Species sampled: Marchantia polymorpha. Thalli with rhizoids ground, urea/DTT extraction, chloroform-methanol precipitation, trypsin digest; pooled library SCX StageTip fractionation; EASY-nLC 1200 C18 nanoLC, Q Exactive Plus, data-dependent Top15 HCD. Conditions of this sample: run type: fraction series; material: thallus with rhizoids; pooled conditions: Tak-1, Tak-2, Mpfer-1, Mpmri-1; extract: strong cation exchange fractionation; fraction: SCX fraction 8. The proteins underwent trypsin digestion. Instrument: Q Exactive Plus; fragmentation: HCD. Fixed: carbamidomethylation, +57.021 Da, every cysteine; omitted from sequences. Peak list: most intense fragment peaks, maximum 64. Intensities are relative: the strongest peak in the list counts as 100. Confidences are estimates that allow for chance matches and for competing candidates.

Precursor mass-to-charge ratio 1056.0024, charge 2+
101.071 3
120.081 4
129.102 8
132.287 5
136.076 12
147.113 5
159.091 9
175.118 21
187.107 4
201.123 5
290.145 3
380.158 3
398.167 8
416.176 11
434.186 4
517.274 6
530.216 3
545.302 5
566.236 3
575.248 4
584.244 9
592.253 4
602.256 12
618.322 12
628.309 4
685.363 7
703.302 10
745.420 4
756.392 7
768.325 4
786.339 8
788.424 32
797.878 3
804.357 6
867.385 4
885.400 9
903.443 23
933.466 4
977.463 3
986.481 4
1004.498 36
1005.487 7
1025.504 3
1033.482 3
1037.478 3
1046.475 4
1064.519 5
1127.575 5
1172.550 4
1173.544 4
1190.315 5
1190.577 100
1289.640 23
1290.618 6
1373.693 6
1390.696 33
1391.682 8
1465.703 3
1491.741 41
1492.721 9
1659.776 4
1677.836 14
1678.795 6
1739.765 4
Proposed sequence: SSTGTWTTVWTDGLTNLDR [0.99]
Mods: none | Theoretical neutral mass: 2109.9967 Da | Mass error: -3.1 ppm | Bonds covered: 12 of 18 | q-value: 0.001 | Species: Marchantia polymorpha | Neutral mass: 2109.990 Da | Order taken from the database: S1-T5, G13-L14, N16-L17
Peak annotations: y1 175.118; y2 290.145; y4 517.274; y5 618.322; y7 788.424; y8 903.443; y9 1004.498; y10 1190.577; y11 1289.640; y12 1390.696; y13 1491.741; y14 1677.836; b5 434.186; y9-H2O 986.481; y10-H2O 1172.550; y10-NH3 1173.544; b5-H2O 416.176; b6-H2O 602.256; b7-H2O 703.302; b8-H2O 804.357; int TV 201.123; imm. W 159.091